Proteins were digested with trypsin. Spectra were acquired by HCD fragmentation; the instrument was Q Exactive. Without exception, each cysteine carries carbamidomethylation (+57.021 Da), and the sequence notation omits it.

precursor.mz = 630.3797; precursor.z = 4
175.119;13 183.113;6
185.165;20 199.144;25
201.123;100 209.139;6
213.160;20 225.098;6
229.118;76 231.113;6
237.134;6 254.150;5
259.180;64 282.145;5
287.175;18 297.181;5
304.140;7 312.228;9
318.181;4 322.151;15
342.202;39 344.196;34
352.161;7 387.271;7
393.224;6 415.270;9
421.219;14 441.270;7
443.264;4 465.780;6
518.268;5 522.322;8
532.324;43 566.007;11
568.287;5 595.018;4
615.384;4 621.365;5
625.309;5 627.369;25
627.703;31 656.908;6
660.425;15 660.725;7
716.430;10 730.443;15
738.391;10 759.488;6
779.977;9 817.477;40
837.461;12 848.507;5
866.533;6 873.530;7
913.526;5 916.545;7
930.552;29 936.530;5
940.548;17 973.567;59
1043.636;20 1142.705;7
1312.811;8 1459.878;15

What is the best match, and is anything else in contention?
DLLVVVPSHVFGLVLGNVKPFLR
Probability correct: 99%

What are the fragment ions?
y1 (175.119), y4 (532.324), y5 (660.425), y6 (759.488), y7 (873.530), y8 (930.552), y8 2+ (465.780), y9 (1043.636), y9 2+ (522.322), y10 (1142.705), y12 (1312.811), y12 2+ (656.908), y13 (1459.878), y13 2+ (730.443), y14 2+ (779.977), y15 2+ (848.507), y15 3+ (566.007), y16 3+ (595.018), y17 2+ (940.548), y17 3+ (627.369), b2 (229.118), b3 (342.202), b4 (441.270), y8-NH3 (913.526), a2 (201.123), LV-CO internal (185.165), VV internal (199.144), HV-CO internal (209.139), LV internal (213.160), SH internal (225.098), HV internal (237.134), PSH-H2O internal (304.140), LVV internal (312.228), FGL internal (318.181), PSH internal (322.151), VPSH internal (421.219), PSHVF internal (568.287), PSHVFG internal (625.309), y17 3+ M+1 (627.703)

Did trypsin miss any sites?
The peptide contains none.